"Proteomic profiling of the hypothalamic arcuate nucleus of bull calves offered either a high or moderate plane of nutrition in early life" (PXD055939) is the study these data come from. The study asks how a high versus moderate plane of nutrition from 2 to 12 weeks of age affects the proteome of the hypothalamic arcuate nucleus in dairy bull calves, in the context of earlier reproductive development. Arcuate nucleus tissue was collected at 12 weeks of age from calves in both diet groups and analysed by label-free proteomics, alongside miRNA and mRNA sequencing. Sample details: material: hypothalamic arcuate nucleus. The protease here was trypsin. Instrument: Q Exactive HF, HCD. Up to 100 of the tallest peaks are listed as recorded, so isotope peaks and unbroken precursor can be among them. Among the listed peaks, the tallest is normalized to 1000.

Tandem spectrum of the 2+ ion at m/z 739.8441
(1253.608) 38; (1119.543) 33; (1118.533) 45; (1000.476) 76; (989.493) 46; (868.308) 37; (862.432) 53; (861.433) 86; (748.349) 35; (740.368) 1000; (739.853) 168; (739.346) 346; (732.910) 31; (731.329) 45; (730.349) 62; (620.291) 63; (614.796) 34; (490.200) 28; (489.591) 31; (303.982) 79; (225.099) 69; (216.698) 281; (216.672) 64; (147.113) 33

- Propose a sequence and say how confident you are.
  MTQEQLQSEQEK - 0.99

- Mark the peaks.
  - y(1), 147.113
- b(4), 490.200
- y(10)-H2O(2+), 614.796
- y(5), 620.291
- y(6), 748.349
- y(7), 861.433
- y(7) M+1, 862.432
- y(8), 989.493
- y(9), 1118.533
- y(9) M+1, 1119.543

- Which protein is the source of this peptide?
  ELKS/RAB6-interacting/CAST family member 1 (ERC1, A0A3Q1NKD1), residues 1071 to 1082.

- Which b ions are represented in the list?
  b4.

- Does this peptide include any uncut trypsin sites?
  No missed sites.

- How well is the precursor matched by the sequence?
  The computed m/z is 739.8432; the error is therefore +1.2 ppm.